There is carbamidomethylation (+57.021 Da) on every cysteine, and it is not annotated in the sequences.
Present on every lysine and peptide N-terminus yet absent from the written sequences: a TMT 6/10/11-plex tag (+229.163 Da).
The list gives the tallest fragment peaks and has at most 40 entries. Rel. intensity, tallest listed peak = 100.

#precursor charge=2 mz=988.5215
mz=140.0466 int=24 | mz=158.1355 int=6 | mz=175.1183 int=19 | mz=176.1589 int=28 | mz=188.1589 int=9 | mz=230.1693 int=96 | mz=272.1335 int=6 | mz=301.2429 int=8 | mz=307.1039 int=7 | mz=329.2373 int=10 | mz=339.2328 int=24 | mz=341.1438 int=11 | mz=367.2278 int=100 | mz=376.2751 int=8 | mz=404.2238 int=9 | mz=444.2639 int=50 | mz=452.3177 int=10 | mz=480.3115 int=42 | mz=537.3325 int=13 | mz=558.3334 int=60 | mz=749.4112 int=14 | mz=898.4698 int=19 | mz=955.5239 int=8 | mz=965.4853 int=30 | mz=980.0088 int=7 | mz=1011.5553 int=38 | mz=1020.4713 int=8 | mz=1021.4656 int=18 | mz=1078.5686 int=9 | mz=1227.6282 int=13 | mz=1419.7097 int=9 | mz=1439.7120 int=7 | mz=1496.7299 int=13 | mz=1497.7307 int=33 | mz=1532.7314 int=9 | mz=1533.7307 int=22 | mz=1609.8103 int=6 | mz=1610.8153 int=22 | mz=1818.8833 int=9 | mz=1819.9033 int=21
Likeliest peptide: HIGPDTDIPAGDIGVGGR
Estimated confidence: 90%
Formula: C82[13C]4H139N24[15N]O28; Intensity explained: 63%; Bonds covered: 8 of 17; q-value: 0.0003; Source protein: Glutamate dehydrogenase (NEMVEDRAFT_v1g169502, A7SE06); Observed mass: 1975.028 Da; Stretches of unproven order: P4-D5, T6-D7, P9-D12, I13-G17
Fragment ions:
175.1183  y1
230.1693  whole tag
272.1335  y3-NH3
339.2328  a1
341.1438  int PAGD
367.2278  b1
452.3177  a2
480.3115  b2
537.3325  b3
558.3334  y6
749.4112  b5
898.4698  y10
965.4853  b7
980.0088  precursor-NH3++
1011.5553  y11
1078.5686  b8
1227.6282  y13
1439.7120  y15
1496.7299  y16
1609.8103  y17

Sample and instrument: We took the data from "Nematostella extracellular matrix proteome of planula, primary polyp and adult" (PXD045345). Organism of origin: Nematostella vectensis. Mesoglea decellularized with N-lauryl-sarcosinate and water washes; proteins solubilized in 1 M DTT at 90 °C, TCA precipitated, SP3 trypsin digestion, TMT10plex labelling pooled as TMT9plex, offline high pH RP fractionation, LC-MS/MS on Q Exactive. Recorded for this sample: material: decellularized mesoglea (extracellular matrix). Protease used: trypsin. Run on Q Exactive.